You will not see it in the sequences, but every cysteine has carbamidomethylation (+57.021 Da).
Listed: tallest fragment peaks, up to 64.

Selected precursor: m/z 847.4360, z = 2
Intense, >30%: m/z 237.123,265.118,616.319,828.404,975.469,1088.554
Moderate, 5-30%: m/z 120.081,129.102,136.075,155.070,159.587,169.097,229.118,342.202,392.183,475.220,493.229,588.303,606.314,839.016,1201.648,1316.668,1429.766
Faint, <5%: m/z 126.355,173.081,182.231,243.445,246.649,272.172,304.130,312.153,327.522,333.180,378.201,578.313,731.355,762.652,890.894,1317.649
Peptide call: TYIDLIFPDCLAPR (high, 99%)
Chemical formula: C78H120N18O22S | Calculated monoisotopic mass: 1692.8545 Da | Matched intensity: 87% | Bond coverage: 9 of 13
Assigned peaks:
- 975.469: y8
- 828.404: y7
- 237.123: a2
- 1088.554: y9
- 265.118: b2
- 616.319: y5
- 1316.668: y11
- 493.229: b4
- 120.081: immonium F
- 342.202: internal-IDL
- 606.314: b5
- 136.075: immonium Y
- 475.220: b4-H2O
- 588.303: b5-H2O
- 1429.766: y12
- 392.183: internal-YID
- 229.118: internal-ID
- 1201.648: y10
- 169.097: internal-AP
- 272.172: y2
- 731.355: y6
- 378.201: b3

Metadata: Material from Homo sapiens was analysed. The sample: material: cerebrospinal fluid. enzyme=trypsin. Note that the instrument was Q Exactive. The software merged each recognised isotope cluster into one peak at charge 1.